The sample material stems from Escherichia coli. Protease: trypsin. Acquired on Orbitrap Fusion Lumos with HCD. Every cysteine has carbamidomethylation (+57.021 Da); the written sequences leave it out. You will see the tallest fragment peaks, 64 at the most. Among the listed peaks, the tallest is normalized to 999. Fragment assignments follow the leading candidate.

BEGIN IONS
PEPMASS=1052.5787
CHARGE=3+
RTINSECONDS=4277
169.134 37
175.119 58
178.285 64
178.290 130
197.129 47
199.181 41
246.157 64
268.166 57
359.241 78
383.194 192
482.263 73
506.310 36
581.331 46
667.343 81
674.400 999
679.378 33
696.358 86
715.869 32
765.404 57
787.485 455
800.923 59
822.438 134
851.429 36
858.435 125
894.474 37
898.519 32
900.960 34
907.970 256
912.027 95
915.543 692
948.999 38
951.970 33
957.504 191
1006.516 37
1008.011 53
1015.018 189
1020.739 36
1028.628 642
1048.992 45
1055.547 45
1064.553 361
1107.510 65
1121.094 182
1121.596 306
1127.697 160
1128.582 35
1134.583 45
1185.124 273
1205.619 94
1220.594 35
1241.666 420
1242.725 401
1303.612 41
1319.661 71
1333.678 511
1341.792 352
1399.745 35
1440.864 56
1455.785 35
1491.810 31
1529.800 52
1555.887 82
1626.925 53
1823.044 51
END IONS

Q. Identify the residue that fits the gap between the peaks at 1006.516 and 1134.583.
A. The match is glutamine (Q): gap 128.067, residue mass 128.059.

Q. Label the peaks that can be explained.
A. 175.119: y1 +R | 246.157: y2 +A | 359.241: y3 +L | 506.310: y4 +F | 674.400: y6 +PA | 787.485: y7 +L | 915.543: y8 +Q | 1028.628: y9 +I | 1127.697: y10 +V | 1242.725: y11 +D | 1341.792: y12 +V | 1440.864: y13 +V | 1555.887: y14 +D | 1626.925: y15 +A | 1823.044: y17 +PV | 912.027: y17^2+ | 679.378: b6 | 822.438: b7 +E(+14.02) | 1006.516: b9 +PS | 1134.583: b10 +Q | 1205.619: b11 +A | 1333.678: b12 +Q | 667.343: b12^2+ | 715.869: b13^2+ +P | 1529.800: b14 +V | 765.404: b14^2+ | 800.923: b15^2+ +A | 858.435: b16^2+ +D | 907.970: b17^2+ +V | 957.504: b18^2+ +V | 1015.018: b19^2+ +D | 1064.553: b20^2+ +V | 1121.094: b21^2+ +I | 1185.124: b22^2+ +Q | 1241.666: b23^2+ +L | 1455.785: b27^2+ | 898.519: y8-NH3 | 948.999: b18-NH3^2+ | 1055.547: b20-H2O^2+ | 199.181: a2 | 169.134: internal PV-CO | 197.129: internal PV | 268.166: internal PVA | 383.194: internal PVAD | 482.263: internal PVADV | 581.331: internal PVADVV | 1121.596: b21^2+ isotope

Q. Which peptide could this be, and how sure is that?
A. IITDVHE(+14.02)PSQAQPVADVVDVIQLPAFLAR, 85%

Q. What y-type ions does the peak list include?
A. y1, y2, y3, y4, y6, y7, y8, y9, y10, y11, y12, y13, y14, y15 and y17.